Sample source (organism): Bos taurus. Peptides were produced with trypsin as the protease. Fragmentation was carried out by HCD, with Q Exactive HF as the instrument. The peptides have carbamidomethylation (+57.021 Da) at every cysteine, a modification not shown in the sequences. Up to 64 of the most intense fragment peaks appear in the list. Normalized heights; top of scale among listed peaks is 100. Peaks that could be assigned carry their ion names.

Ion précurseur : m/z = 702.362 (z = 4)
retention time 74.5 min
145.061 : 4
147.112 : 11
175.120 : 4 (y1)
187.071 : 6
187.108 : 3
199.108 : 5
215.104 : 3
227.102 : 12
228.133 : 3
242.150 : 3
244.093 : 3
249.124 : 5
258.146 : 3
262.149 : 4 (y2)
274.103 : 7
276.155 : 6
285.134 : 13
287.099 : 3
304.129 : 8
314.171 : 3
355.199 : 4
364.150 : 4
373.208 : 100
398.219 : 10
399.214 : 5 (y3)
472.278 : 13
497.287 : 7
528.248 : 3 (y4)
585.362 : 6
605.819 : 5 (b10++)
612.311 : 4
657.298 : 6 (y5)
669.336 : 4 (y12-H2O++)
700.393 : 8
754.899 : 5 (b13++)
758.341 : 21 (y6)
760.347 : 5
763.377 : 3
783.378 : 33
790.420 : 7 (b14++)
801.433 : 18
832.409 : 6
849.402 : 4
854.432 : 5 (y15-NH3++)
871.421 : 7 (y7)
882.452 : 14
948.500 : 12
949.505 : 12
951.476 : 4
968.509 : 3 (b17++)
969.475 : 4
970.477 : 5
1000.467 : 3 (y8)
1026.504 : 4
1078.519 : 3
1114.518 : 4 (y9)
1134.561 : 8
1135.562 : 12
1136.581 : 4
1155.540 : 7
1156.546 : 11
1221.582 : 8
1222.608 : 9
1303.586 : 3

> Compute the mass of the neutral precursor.
From (m/z − 1.00728) × 4 we get 2805.419 Da.

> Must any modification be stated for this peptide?
No reportable modification.

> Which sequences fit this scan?
LREFASHLQQLQGALNELTEEHSR (secure)
Probably co-isolated: FHLVDGNVSGEFTDLVPEK, 3+, precursor 701.68. Ions: y1 147.112, y2 276.155, b2 285.134, y3 373.208, b3 398.219, y4 472.278, b4 497.287, y5 585.362, b5 612.311, b7 783.378, y7 801.433, y8 948.500, b9 969.475, b10 1026.504, y10 1134.561, b11 1155.540